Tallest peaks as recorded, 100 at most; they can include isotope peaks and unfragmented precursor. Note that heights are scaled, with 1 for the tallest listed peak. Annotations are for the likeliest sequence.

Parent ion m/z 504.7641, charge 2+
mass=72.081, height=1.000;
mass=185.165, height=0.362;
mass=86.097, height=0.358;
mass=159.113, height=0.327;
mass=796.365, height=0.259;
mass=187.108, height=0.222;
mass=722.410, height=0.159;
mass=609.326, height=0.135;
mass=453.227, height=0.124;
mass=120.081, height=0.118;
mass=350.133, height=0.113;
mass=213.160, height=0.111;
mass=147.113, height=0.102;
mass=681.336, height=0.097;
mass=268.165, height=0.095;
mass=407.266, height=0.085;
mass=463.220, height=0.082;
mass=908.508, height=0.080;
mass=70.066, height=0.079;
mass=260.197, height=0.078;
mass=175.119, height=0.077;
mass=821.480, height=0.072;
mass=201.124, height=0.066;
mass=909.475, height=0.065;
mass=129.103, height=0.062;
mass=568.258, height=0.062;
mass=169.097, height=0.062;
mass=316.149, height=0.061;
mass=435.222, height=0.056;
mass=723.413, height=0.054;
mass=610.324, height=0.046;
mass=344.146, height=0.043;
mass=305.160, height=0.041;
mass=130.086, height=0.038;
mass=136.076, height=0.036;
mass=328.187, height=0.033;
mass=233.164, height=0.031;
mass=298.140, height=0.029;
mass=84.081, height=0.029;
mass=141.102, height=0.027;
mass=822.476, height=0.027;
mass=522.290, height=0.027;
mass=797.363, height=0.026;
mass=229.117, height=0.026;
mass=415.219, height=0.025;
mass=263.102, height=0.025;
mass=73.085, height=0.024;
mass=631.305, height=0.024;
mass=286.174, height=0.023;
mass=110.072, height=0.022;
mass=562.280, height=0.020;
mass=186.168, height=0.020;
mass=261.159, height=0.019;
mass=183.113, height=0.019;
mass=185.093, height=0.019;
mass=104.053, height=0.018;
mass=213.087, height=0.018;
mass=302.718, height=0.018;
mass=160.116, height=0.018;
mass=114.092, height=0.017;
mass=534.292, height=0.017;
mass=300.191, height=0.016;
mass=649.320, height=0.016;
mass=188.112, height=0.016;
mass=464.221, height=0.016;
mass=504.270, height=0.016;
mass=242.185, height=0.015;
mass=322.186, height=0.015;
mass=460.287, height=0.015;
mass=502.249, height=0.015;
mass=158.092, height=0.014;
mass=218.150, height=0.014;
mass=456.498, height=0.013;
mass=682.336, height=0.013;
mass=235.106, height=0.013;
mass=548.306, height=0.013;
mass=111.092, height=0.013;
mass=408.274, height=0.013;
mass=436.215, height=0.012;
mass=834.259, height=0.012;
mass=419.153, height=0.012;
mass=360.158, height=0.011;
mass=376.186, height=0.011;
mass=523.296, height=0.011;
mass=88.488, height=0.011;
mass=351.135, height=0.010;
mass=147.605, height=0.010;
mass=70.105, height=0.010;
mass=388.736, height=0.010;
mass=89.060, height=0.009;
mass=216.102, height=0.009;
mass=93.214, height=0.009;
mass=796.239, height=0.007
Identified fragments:
ion	m/z
y1 +R	175.119
y2 +F	322.186
y3 +M	453.227
y4 +D	568.258
y5 +I	681.336
y6 +D	796.365
b2 +VL	213.160
b3 +D	328.187
y1-NH3	158.092
y2-NH3	305.160
a2	185.165
a3	300.191
int(LD-CO)	201.124
int(LD)	229.117
int(DID)	344.146
int(IDM)	360.158
immonium V	72.081
immonium L/I	86.097
immonium M	104.053
immonium F	120.081
immonium V M+1	73.085
a2 M+1	186.168
y5 M+1	682.336
y6 M+1	797.363
Best candidate: VLDIDMFR (firm)
PTMs: none; Precursor error: +2.6 ppm; Organism: Caenorhabditis elegans; Neutral mass: 1007.514 Da; Order not shown by the fragments: V1-L2
Probable co-eluting peptide: VSVLSDFIK (2+, m/z 504.29): y1 147.113, b2 187.108, y2 260.197, b3 286.174, y3 407.266, y4 522.290, y5 609.326, y6 722.410, y7 821.480, y8 908.508

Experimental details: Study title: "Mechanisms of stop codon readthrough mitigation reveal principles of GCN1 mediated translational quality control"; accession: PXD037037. Species in the dataset: Caenorhabditis elegans and Homo sapiens. enzyme=trypsin. Instrument: Q Exactive HF, HCD.